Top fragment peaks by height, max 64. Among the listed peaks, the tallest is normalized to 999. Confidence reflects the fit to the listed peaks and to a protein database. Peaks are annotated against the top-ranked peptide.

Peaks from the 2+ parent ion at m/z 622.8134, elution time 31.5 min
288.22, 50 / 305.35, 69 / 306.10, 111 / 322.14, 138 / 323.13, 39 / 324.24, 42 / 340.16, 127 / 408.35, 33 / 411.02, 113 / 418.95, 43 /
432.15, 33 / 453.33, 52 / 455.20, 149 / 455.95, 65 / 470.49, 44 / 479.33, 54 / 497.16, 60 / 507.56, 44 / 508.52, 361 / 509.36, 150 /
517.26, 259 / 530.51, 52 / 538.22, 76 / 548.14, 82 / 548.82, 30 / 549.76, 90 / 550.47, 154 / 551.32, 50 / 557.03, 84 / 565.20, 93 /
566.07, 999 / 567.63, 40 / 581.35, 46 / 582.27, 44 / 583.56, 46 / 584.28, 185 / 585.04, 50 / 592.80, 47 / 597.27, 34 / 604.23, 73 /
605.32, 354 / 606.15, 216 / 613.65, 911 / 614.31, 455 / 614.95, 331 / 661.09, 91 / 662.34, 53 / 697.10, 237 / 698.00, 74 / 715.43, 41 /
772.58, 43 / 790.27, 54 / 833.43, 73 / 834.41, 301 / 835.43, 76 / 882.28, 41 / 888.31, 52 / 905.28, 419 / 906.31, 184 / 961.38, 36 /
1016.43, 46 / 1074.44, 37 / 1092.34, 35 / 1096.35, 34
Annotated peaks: 455.20 y4, 584.28 y5 +E, 697.10 y6 +I, 834.41 y7 +H, 905.28 y8 +A, 517.26 y9^2+ +Q, 566.07 y10^2+ +P, 340.16 b3 +NPQ, 411.02 b4 +A, 548.14 b5 +H, 661.09 b6 +I, 790.27 b7 +E, 961.38 b9 +GN, 1092.34 b10 +M, 888.31 y8-NH3, 1016.43 y9-NH3, 322.14 b3-H2O, 1074.44 b10-H2O, 613.65 parent-H2O^2+, 698.00 y6 iso1, 835.43 y7 iso1, 906.31 y8 iso1
Peptide call: NPQAHIEGNMK[+6.0201] (0.99)
Chemical formula: C45[13C]6H83N17O17S | Intensity explained: 54% | Cleavages seen: 9 of 10 | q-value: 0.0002 | Precursor neutral mass: 1243.612 Da | Residues whose order the peaks leave open: G8-N9

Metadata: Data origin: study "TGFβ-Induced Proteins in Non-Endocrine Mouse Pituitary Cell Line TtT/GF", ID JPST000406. The specimen is from Mus musculus. Conditions of this sample: strain: TtT/GF; material: cultured cells; silac mix: vehicle (light) and SB431542 TGFβ receptor I inhibitor (heavy); fraction: fraction 13. For digestion, trypsin was used. Mass spectrometer used: LTQ Orbitrap. Expect fragment mass errors of up to 0.5 m/z.